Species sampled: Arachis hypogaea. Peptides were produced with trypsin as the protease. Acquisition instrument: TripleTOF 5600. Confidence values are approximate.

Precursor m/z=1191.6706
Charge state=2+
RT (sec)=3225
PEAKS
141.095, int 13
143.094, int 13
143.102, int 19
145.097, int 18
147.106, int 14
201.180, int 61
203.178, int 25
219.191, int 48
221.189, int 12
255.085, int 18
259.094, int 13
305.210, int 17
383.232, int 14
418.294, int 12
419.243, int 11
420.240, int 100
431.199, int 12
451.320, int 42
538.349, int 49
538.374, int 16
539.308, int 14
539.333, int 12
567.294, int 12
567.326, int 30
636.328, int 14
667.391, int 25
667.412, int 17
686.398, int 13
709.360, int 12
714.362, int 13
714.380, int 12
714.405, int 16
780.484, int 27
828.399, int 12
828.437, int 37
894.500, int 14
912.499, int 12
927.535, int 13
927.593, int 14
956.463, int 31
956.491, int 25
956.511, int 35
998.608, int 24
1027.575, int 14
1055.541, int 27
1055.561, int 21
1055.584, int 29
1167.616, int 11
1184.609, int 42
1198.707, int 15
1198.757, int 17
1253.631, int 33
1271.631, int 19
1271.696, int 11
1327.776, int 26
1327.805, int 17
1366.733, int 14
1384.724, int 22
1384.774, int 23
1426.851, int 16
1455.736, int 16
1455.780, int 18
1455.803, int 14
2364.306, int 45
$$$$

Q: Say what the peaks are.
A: 451.320 is y1; 538.349 is y2; 667.391 is y3; 780.484 is y4; 927.535 is y5; 1198.707 is y8; 420.240 is b1; 714.380 is b3; 956.491 is b5; 1055.541 is b6; 1184.609 is b7; 1271.631 is b8; 1384.724 is b9; 1455.736 is b10; 1253.631 is b8-H2O; 539.308 is a2

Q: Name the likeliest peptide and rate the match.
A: (+304.21)-DFFNQVESLAFLESK(+304.21) - near certain, 99%

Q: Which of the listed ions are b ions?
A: b1, b3, b5, b6, b7, b8, b9 and b10.

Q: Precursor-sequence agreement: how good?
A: With a calculated m/z of 1191.6437, the error comes to +22.6 ppm.